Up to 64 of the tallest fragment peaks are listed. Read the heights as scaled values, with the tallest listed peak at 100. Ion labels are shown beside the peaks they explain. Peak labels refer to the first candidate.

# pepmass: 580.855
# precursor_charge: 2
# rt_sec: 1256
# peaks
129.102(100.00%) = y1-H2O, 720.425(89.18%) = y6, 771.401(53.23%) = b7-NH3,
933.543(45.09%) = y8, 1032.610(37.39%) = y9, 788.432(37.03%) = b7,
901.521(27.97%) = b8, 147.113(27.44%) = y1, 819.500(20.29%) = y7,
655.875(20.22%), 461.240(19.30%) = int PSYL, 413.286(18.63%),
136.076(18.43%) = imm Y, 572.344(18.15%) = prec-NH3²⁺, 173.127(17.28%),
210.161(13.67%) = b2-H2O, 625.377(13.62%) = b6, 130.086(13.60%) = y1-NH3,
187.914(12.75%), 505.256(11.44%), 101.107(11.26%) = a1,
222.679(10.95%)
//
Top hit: KVNVPSYLIK (secure)
Formula: C55H93N13O14 | Explained intensity: 86% | Cleavages seen: 8 of 9 | Protein: Small ribosomal subunit protein uS4 (rpsD, A0A4P9CAH6) | Residues: 132-141 | Protein's organism: Eubacterium maltosivorans | Order not fixed by the main ion series: P5-S6

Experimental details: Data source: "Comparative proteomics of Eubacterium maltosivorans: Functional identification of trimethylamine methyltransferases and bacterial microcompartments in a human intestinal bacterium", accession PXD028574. Taxon: Eubacterium maltosivorans. Cell pellets were sonicated, reduced (DTT), denatured (urea), alkylated (acrylamide), cleaned up by PAC on speedbeads, trypsin-digested overnight; peptides analysed by nanoLC-MS/MS on an Orbitrap Exploris 480. Sample details: material: cells; medium: basal medium with 2.5 g/L peptone and 2.5 g/L yeast extract; treatment: carnitine; dose: 20 mM; time: late exponential phase. Digestion was done with trypsin. These are HCD spectra acquired on Orbitrap Exploris 480.